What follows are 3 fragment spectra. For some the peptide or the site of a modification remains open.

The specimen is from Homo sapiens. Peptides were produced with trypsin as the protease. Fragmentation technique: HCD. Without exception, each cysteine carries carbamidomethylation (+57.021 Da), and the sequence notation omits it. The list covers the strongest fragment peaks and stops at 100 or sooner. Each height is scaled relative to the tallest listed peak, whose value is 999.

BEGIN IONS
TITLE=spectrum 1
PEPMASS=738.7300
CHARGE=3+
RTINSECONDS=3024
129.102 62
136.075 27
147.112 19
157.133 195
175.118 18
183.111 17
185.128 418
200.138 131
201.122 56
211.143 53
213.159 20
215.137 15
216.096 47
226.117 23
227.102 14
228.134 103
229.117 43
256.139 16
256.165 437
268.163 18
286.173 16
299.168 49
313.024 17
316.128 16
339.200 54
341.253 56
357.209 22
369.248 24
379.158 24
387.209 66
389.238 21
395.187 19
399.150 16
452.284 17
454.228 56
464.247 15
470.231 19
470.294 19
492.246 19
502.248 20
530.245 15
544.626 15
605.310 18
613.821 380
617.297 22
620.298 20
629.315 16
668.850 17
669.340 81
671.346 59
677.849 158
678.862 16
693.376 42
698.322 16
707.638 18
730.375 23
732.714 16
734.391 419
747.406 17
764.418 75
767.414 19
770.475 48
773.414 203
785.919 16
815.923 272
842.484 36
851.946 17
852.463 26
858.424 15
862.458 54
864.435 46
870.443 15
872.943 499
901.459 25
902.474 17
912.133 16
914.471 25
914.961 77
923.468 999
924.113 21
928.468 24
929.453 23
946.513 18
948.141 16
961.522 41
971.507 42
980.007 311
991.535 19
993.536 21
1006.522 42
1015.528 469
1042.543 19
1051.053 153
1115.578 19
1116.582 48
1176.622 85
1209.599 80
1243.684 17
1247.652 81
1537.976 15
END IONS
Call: LAALTNYLQPQLDWQARGR
Conf.: confident
Formula: C99H156N30O28
Precursor error: -1.1 ppm
Peak assignments: 136.075 -> immonium Y, 157.133 -> a2, 175.118 -> y1, 185.128 -> b2, 201.122 -> LD-28 internal, 215.137 -> LT internal, 216.096 -> TN internal, 226.117 -> QP internal, 229.117 -> LD internal, 256.165 -> b3, 268.163 -> ALT-18 internal, 286.173 -> ALT internal, 339.200 -> LQP internal, 341.253 -> a4, 357.209 -> AALT internal, 369.248 -> b4, 379.158 -> TNY internal, 387.209 -> y6^2, 452.284 -> b5-18, 454.228 -> PQLD internal, 470.294 -> b5, 492.246 -> LTNY internal, 605.310 -> y10-17^2, 613.821 -> y10^2, 668.850 -> y11-18^2, 669.340 -> y11-17^2, 677.849 -> y11^2, 730.375 -> b7-17, 734.391 -> y12^2, 747.406 -> b7, 773.414 -> y6, 815.923 -> y13^2, 864.435 -> y14-17^2, 872.943 -> y14^2, 914.471 -> y15-18^2, 914.961 -> y15-17^2, 923.468 -> y15^2, 971.507 -> b9-17, 980.007 -> y16^2, 1006.522 -> y17-18^2, 1015.528 -> y17^2, 1051.053 -> y18^2, 1209.599 -> y10-17

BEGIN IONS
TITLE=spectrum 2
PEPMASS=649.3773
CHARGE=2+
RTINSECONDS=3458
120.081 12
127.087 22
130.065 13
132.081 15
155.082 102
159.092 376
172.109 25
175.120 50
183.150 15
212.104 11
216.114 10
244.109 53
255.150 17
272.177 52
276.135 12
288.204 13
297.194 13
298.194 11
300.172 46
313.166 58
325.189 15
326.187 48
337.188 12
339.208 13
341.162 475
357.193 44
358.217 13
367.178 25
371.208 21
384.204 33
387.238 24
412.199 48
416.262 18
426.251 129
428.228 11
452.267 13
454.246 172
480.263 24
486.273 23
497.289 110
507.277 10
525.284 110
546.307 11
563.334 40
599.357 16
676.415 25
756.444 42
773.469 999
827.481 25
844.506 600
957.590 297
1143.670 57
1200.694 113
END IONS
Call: PGWLAPLFQLR
Conf.: confident
Formula: C64H96N16O13
Precursor error: +4.4 ppm
Peak assignments: 120.081 -> immonium F, 127.087 -> a2, 155.082 -> b2, 159.092 -> immonium W, 175.120 -> y1, 216.114 -> GW-28 internal, 244.109 -> GW internal, 272.177 -> WL-28 internal, 276.135 -> FQ internal, 288.204 -> y2, 300.172 -> WL internal, 313.166 -> a3, 341.162 -> b3, 357.193 -> GWL internal, 358.217 -> PLF internal, 371.208 -> WLA internal, 387.238 -> y6^2, 416.262 -> y3, 426.251 -> a4, 428.228 -> GWLA internal, 454.246 -> b4, 486.273 -> PLFQ internal, 497.289 -> a5, 507.277 -> b5-18, 525.284 -> b5, 546.307 -> y4-17, 563.334 -> y4, 599.357 -> PLFQL internal, 676.415 -> y5, 756.444 -> y6-17, 773.469 -> y6, 827.481 -> y7-17, 844.506 -> y7, 957.590 -> y8, 1143.670 -> y9, 1200.694 -> y10

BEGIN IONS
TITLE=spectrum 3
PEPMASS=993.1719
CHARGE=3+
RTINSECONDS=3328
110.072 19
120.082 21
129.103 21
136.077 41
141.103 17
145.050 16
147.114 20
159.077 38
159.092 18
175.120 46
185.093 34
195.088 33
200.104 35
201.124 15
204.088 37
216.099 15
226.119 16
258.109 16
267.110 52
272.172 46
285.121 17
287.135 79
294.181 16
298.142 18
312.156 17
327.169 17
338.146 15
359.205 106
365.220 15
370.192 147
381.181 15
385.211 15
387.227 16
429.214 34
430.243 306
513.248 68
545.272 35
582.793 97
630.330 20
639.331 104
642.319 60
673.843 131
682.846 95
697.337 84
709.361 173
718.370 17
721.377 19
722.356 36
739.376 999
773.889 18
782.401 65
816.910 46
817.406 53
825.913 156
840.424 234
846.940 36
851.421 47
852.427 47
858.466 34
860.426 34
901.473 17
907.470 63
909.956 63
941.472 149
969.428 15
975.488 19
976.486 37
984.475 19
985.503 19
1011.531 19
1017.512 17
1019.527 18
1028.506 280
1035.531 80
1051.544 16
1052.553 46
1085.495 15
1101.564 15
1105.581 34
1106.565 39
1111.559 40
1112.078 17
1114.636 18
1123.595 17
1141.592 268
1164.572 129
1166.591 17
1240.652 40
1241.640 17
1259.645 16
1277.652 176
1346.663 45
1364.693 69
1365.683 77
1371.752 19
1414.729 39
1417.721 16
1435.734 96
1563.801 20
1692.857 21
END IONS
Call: PWQTPSPLQELSAQSSVLSTTPPDAPSR
Conf.: tentative
Not ruled out: WPQTPSPLQELSAQSSVLSTTPPDAPSR, doubtful
These differ by one swap of neighbours.
Peak assignments (top candidate): 159.077 -> SA internal, 159.092 -> immonium W, 175.120 -> y1, 185.093 -> PS internal, 200.104 -> AQ internal, 201.124 -> LS internal, 216.099 -> QS internal, 258.109 -> QE internal, 287.135 -> SAQ internal, 327.169 -> QTP internal, 359.205 -> y3, 370.192 -> y7^2, 381.181 -> PPDA internal, 387.227 -> SSVL internal, 430.243 -> y4, 513.248 -> b4, 545.272 -> y5, 642.319 -> y6, 697.337 -> b6, 722.356 -> y7-17, 739.376 -> y7, 840.424 -> y8, 907.470 -> b8, 941.472 -> y9, 1017.512 -> b9-18, 1028.506 -> y10, 1035.531 -> b9, 1141.592 -> y11, 1164.572 -> b10, 1240.652 -> y12, 1259.645 -> b11-18, 1277.652 -> b11, 1364.693 -> b12, 1414.729 -> y14, 1417.721 -> b13-18, 1435.734 -> b13, 1563.801 -> b14